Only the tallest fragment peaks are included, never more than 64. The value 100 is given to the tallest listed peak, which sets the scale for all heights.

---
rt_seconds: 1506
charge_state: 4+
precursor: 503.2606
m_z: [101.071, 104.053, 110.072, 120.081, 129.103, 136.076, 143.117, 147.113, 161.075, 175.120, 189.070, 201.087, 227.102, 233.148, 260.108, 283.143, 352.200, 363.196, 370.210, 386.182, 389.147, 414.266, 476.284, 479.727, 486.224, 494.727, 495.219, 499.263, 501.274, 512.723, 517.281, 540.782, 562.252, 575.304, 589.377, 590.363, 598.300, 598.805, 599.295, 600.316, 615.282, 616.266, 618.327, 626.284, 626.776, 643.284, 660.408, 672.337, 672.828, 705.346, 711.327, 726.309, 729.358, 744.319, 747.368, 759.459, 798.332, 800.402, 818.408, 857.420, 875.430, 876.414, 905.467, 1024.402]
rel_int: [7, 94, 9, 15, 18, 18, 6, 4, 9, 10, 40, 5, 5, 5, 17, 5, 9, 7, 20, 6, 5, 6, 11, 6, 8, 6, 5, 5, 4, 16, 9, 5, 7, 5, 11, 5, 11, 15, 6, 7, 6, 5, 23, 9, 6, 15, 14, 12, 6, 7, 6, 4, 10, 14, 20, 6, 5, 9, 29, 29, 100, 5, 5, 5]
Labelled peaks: 175.120 is y1 +R, 363.196 is y3 +TS, 476.284 is y4 +L, 589.377 is y5 +L, 660.408 is y6 +A, 759.459 is y7 +V, 798.332 is b8, 512.723 is b10++ +PE, 562.252 is b11++ +V, 626.284 is b12++ +Q, 711.327 is b14++ +VA, 101.071 is imm Q, 110.072 is imm H
Sequences that fit: {"KHDGDTGSPEVQVALLTSR": "90%"}
Mods: none | Share of listed intensity explained: 14% | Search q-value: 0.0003 | Observed mass: 2009.013 Da

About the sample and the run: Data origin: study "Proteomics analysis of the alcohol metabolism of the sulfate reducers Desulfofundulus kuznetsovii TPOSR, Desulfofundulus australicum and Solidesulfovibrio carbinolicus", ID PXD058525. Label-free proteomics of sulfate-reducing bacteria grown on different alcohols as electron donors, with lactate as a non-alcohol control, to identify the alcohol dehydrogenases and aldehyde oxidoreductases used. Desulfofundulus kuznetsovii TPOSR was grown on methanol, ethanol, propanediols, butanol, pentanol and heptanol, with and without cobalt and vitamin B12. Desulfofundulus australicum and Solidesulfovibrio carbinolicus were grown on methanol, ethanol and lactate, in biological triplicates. Mid-exponential cells pelleted, sonicated, reduced (DTT), urea-denatured, acrylamide-alkylated, protein aggregation capture on magnetic beads, on-bead trypsin digestion, C8 cleanup; label-free nLC-MS/MS on Orbitrap Exploris 480. Digestion was done with trypsin. Instrument and fragmentation method: Orbitrap Exploris 480, HCD.